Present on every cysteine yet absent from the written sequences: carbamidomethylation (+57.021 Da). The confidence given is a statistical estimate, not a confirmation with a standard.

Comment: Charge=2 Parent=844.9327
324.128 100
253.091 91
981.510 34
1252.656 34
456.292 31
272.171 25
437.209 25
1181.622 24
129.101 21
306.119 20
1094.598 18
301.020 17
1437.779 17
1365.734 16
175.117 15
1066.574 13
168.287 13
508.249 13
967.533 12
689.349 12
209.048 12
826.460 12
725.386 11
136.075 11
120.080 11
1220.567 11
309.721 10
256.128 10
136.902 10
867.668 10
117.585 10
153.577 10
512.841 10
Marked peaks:
175.12  y1 +R
272.17  y2 +P
456.29  y4 +AI
725.39  y7 +GPD
981.51  y10 +GQA
1094.60  y11 +L
1181.62  y12 +S
1252.66  y13 +A
1365.73  y14 +I
253.09  b2 +DH
324.13  b3 +A
437.21  b4 +I
508.25  b5 +A
306.12  b3-18
Match: DHAIASLGQAGPDAIPR [secure]
Elemental formula: C72H117N23O24 | Theoretical neutral mass: 1687.8642 Da | Mass error: -7.9 ppm | Bond coverage: 10 of 16 | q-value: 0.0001 | Source protein: HEAT repeat domain-containing protein (NITMOv2_4496, A0A0K2GIV2) | Protein's organism: Nitrospira moscoviensis | Measured neutral mass: 1687.851 Da | Order taken from the database: D1-H2, G8-A10, G11-D13, A14-I15

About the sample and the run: In terms of species, the sample is from Nitrospira moscoviensis. Sample details: run type: fraction series; strain: M-1; genome: NZ_CP011801.1; material: cells; medium: NOB mineral salts medium with nitrite; setting: membrane bioreactor, steady state; extract: soluble protein fraction, high pH reversed-phase fractionated; fraction: high pH fraction 4. The peptides come from proteins digested with trypsin. The instrument in this experiment was Q Exactive.